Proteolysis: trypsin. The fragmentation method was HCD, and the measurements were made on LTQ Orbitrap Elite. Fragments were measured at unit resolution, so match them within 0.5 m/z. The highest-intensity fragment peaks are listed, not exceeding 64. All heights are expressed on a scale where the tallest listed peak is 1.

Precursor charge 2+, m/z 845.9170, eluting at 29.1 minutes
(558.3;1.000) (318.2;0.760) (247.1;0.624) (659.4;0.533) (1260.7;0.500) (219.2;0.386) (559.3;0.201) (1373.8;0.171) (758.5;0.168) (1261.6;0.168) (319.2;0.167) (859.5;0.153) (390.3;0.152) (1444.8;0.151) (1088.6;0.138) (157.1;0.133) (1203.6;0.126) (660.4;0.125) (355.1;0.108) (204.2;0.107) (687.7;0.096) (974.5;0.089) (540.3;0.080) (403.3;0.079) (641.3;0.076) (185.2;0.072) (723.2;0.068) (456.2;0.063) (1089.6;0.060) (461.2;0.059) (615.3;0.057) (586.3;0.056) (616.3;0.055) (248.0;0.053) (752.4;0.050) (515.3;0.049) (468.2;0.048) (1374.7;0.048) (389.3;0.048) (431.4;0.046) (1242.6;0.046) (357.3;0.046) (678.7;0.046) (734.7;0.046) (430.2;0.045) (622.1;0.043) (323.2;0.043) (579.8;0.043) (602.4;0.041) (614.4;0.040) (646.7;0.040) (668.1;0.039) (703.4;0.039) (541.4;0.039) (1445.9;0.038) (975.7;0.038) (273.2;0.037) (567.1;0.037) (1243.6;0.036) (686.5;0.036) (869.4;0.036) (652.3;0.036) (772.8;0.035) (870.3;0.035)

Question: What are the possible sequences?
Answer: {"FVALGDNDTVTPAADGK": "99%"}

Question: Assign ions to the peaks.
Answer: 558.3 [y6] | 318.2 [b3] | 247.1 [b2] | 659.4 [y7] | 1260.7 [y13] | 219.2 [a2] | 559.3 [y6 iso1] | 1373.8 [y14] | 758.5 [y8] | 1261.6 [y13 iso1] | 319.2 [y3] | 859.5 [y9] | 390.3 [y4] | 1444.8 [y15] | 1088.6 [y11] | 1203.6 [y12] | 660.4 [y7 iso1] | 204.2 [y2] | 687.7 [y14++] | 974.5 [y10] | 540.3 [y6-H2O] | 403.3 [a4] | 641.3 [y7-H2O] | 1089.6 [y11 iso1] | 461.2 [y5] | 586.3 [b6-NH3] | 1374.7 [y14 iso1] | 431.4 [b4] | 1242.6 [y13-H2O] | 430.2 [y9++] | 602.4 [y12++] | 1445.9 [y15 iso1] | 975.7 [y10 iso1]

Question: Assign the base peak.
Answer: The identity of the m/z 558.3 peak is y6: the last 6 residues (PAADGK), charge 1+.

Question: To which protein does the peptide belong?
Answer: SLH domain-containing protein (Ccel_3398, B8I1Q1, Ruminiclostridium cellulolyticum), residues 706 to 722.